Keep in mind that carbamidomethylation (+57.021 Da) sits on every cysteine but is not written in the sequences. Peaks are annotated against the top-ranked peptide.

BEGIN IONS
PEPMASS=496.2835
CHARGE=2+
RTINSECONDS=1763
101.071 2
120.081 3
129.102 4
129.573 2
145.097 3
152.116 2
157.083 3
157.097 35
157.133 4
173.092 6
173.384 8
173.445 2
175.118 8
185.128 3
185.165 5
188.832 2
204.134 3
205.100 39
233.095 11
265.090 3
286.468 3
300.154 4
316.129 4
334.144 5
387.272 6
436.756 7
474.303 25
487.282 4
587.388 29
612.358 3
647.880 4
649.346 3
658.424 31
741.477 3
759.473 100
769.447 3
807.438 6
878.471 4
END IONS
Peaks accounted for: 175.118 (y1 +R), 387.272 (y3 +IV), 474.303 (y4 +S), 587.388 (y5 +L), 658.424 (y6 +A), 759.473 (y7 +T), 233.095 (b2 +TM), 334.144 (b3 +T), 436.756 (y8-H2O^2), 316.129 (b3-H2O), 205.100 (a2), 487.282 (precursor-H2O^2), 145.097 (internal-TA-CO), 157.133 (internal-AL-CO), 173.092 (internal-TA), 185.128 (internal-AL)
Assignment: TMTALSIVR [very high]
Molecular formula: C42H78N12O13S
Calculated monoisotopic mass: 990.5532 Da
Mass error: -0.8 ppm
Bond coverage: 6 of 8
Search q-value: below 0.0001
Protein: Glutathione import ATP-binding protein GsiA (gsiA1, A0A0D8FYT6)
Neutral mass: 990.552 Da
Order not fixed by the main ion series: T1-M2, I7-V8

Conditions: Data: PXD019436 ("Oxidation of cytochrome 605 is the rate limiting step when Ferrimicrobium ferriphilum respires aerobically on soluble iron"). The sample is from Ferrimicrobium acidiphilum DSM 19497. The sample: strain: DSM 19497; material: cells. Proteins were digested with trypsin. Precursors were fragmented using HCD; instrument: Orbitrap Fusion.